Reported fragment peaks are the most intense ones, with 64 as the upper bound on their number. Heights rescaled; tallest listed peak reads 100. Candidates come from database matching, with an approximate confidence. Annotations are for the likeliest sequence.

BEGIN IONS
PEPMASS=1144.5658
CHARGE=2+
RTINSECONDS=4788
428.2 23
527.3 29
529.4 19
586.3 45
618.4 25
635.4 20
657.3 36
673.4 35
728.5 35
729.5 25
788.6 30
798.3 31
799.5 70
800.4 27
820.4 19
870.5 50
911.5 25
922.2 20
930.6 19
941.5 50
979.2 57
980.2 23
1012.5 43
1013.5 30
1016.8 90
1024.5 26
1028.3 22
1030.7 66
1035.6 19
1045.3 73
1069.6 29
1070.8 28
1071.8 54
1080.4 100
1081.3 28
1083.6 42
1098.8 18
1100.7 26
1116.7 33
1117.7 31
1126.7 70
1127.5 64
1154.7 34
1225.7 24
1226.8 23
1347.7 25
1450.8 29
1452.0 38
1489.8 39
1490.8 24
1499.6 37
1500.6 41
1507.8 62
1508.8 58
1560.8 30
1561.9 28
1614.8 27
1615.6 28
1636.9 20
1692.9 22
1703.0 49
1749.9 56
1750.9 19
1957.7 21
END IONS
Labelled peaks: 529.4: y5, 586.3: y6 +G, 657.3: y7 +A, 728.5: y8 +A, 799.5: y9 +A, 870.5: y10 +A, 941.5: y11 +A, 1012.5: y12 +A, 1083.6: y13 +A, 1154.7: y14 +A, 1225.7: y15 +A, 1450.8: y18 +PGA, 1507.8: y19 +G, 1692.9: y22 +GGA, 1749.9: y23 +G, 1016.8: y27 2+, 1045.3: y28 2+ +G, 1347.7: b20, 1489.8: b22 +AA, 1560.8: b23 +A, 1703.0: b25 +AA, 930.6: y25-H2O 2+, 635.4: b10-H2O, 820.4: b13-H2O, 800.4: y9 13C, 1013.5: y12 13C, 1508.8: y19 13C, 1750.9: y23 13C
Call: GAAGPGGAGGGAGPGAAAAAAAAAAGPGAER
Est. probability: 0.99
Calculated monoisotopic mass: 2287.1054 Da | Precursor error: +5.1 ppm | Matched intensity: 48% | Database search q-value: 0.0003 | From protein: Alpha-2A adrenergic receptor (ADRA2A, A0A8I3Q7S8) | Organism: Canis lupus | Order not shown by the fragments: G1-A3, P5-A8, G10-A12, P14-A16, P27-R31

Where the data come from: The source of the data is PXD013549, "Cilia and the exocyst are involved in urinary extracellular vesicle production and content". The biological material was derived from Canis lupus familiaris. Sample conditions: strain: MDCK; material: extracellular vesicles from conditioned medium; medium: MEM with 5% exosome-depleted FBS; extract: ultracentrifugation pellet, tryptic digest. Proteolysis: trypsin. Instrument for these spectra: LTQ Orbitrap Elite. Fragment masses are of low resolution, good to about 0.5 m/z.